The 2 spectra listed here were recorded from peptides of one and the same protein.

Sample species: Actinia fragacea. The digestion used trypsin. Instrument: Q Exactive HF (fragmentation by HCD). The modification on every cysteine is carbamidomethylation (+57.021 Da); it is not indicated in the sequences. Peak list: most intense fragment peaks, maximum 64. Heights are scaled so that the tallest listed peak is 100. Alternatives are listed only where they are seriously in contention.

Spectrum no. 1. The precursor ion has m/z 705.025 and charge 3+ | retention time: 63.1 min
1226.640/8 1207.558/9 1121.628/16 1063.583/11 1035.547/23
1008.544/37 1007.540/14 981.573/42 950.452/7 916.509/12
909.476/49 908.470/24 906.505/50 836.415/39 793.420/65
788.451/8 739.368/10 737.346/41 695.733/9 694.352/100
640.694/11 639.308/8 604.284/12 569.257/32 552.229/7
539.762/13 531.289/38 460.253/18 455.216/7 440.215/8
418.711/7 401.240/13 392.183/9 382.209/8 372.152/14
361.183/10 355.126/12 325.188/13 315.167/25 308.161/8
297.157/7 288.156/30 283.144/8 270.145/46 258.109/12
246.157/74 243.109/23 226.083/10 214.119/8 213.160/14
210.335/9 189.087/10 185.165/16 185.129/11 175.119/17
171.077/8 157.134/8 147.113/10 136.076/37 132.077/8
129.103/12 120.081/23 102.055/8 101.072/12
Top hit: NPIDEPAVNQELVYAVDAR 0.99
Peak annotations:
m/z 101.072: immonium Q
m/z 102.055: immonium E
m/z 136.076: immonium Y
m/z 175.119: y(1)
m/z 185.165: LV-CO internal
m/z 213.160: LV internal
m/z 214.119: VN internal
m/z 243.109: NQ internal
m/z 246.157: y(2)
m/z 258.109: QE internal
m/z 308.161: b(3)-NH3
m/z 325.188: b(3)
m/z 361.183: y(3)
m/z 372.152: NQE internal
m/z 382.209: PAVN internal
m/z 440.215: b(4)
m/z 455.216: PIDE internal
m/z 460.253: y(4)
m/z 531.289: y(5)
m/z 552.229: b(5)-NH3
m/z 569.257: b(5)
m/z 639.308: PAVNQE internal
m/z 694.352: y(6)
m/z 737.346: b(7)
m/z 793.420: y(7)
m/z 836.415: b(8)
m/z 906.505: y(8)
m/z 950.452: b(9)
m/z 1035.547: y(9)
m/z 1207.558: b(11)

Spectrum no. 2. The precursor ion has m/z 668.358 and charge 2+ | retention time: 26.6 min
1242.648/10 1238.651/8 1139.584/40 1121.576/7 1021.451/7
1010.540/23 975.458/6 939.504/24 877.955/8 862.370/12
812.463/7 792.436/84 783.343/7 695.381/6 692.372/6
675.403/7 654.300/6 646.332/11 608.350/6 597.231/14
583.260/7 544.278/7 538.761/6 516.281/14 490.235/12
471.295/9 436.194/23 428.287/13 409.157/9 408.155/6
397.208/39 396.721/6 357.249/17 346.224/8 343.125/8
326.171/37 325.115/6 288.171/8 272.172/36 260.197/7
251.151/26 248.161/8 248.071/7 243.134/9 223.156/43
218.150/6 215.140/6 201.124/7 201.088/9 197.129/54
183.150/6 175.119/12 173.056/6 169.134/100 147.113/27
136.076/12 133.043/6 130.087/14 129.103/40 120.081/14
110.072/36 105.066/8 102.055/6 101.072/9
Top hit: PVEAFPSHNPIK 0.99
Peak annotations:
m/z 102.055: immonium E
m/z 110.072: immonium H
m/z 120.081: immonium F
m/z 129.103: y(1)-H2O
m/z 130.087: y(1)-NH3
m/z 147.113: y(1)
m/z 169.134: a(2)
m/z 197.129: b(2)
m/z 201.088: EA internal
m/z 260.197: y(2)
m/z 326.171: b(3)
m/z 357.249: y(3)
m/z 396.721: y(7)++
m/z 397.208: b(4)
m/z 436.194: PSHN internal
m/z 471.295: y(4)
m/z 490.235: b(9)++
m/z 516.281: a(5)
m/z 538.761: b(10)++
m/z 544.278: b(5)
m/z 608.350: y(5)
m/z 646.332: PSHNPI internal
m/z 695.381: y(6)
m/z 792.436: y(7)
m/z 939.504: y(8)
m/z 1010.540: y(9)
m/z 1121.576: y(10)-H2O
m/z 1139.584: y(10)
m/z 1238.651: y(11)

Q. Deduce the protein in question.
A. Filamin-A-like (LOC116305872, A0A6P8IWE9, Actinia tenebrosa).